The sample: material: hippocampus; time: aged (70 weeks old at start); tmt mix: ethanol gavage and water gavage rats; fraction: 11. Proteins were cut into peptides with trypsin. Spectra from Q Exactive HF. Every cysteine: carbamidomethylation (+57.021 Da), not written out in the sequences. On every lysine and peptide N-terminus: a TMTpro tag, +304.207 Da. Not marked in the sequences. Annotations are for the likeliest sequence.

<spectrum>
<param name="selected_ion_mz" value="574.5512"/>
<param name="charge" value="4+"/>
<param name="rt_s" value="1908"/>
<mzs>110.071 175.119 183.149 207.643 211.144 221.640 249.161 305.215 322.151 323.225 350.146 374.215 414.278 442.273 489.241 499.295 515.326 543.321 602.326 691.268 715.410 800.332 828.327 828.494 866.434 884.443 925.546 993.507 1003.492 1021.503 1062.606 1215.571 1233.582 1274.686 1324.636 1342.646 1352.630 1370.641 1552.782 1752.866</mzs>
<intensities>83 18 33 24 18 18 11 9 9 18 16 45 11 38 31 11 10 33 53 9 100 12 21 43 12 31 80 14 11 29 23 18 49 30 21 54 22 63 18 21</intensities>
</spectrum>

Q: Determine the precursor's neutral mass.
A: 2294.176 Da, which is the difference m/z − 1.00728 multiplied by 4.

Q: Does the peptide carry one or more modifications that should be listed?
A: The answer is no.

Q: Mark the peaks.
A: y1 at 175.119; y3 at 374.215; y4 at 489.241; y5 at 602.326; y6 at 715.410; y7 at 828.494; y8 at 925.546; y9 at 1062.606; y11 at 1274.686; y15 at 1752.866; b1 at 442.273; b1^2 at 221.640; b2 at 543.321; b5 at 884.443; b6 at 1021.503; b8 at 1233.582; b9 at 1370.641; b5-H2O at 866.434; b6-H2O at 1003.492; b8-H2O at 1215.571; b9-H2O at 1352.630; a1 at 414.278; a2 at 515.326; a6 at 993.507; a9 at 1342.646; internal PL-CO at 183.149; internal PL at 211.144; internal DHP at 350.146; internal PEDHPD at 691.268; immonium H at 110.071; whole tag at 305.215

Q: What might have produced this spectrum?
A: HTPEDHPDHPLLLDAQR [99%]

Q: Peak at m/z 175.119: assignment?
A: The peak at m/z 175.119 is the ion y1, which here means the last residue (R), charge 1+.

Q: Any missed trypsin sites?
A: No.

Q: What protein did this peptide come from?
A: Rho guanine nucleotide exchange factor 17 (Arhgef17, A0A0G2JXT9), residues 1220 to 1236 (not unique: other genes encoding it, 1).

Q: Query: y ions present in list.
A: y1, y3, y4, y5, y6, y7, y8, y9, y11 and y15.